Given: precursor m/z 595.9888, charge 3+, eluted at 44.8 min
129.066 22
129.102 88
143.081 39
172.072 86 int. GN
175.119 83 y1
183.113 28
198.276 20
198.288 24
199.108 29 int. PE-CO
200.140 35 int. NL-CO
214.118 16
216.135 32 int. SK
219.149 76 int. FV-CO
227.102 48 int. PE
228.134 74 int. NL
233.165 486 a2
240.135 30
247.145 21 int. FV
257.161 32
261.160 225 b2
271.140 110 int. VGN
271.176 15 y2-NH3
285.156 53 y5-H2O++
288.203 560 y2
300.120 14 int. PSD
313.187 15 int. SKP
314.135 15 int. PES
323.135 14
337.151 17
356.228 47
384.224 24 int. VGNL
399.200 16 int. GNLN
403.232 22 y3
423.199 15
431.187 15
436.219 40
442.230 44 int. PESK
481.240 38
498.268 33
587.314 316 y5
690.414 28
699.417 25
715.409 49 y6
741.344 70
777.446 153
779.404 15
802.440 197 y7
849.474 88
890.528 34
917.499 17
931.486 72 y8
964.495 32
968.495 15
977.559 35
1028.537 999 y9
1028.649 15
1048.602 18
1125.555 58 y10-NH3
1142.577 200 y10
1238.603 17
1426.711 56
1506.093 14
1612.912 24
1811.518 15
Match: IFVGNLNPESKPSDLR
Assignment confidence: 99%
Mods: none
Chemical formula: C79H128N22O25
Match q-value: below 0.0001
Protein match: Putative rna binding motif protein 4,lark (G4V7B4)
Taxon: Schistosoma mansoni
Likely also present: AAASLSSTLLTR [z=2] - 143.081 = b2, 214.118 = b3, 690.414 = y6, 777.446 = y7, 890.528 = y8, 977.559 = y9, 1048.602 = y10

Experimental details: The sample derives from Schistosoma mansoni. Conditions of this sample: material: esophageal fragment; time: adult, 45 days after mouse infection. Digestion protease: trypsin.